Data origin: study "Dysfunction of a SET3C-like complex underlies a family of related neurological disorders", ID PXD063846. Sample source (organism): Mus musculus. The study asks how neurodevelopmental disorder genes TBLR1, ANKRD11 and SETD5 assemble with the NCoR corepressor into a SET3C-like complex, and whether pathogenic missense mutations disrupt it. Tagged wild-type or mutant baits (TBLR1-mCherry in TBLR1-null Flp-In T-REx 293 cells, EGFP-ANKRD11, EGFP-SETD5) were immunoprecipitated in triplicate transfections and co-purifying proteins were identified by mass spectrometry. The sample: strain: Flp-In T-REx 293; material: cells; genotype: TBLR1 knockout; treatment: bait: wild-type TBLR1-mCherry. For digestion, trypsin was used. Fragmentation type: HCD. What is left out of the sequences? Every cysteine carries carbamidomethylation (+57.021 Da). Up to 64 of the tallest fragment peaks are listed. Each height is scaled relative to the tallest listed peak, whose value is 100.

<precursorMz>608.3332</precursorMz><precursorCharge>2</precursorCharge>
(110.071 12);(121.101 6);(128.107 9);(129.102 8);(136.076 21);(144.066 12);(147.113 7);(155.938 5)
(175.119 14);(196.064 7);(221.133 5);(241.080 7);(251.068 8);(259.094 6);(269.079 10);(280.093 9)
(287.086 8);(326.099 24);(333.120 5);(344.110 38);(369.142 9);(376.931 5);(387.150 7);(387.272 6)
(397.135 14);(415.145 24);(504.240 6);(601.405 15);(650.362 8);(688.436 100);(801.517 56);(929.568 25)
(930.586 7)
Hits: {"[Acetyl]-EDGAISTIVLR": "75%", "anything else": "25%"}
Fragment assignments: 144.066 [a1]; 175.119 [y1]; 259.094 [a2]; 269.079 [b2-H2O]; 287.086 [b2]; 326.099 [b3-H2O]; 344.110 [b3]; 387.150 [a4]; 387.272 [y3]; 397.135 [b4-H2O]; 415.145 [b4]; 601.405 [y5]; 688.436 [y6]; 801.517 [y7]; 929.568 [y9]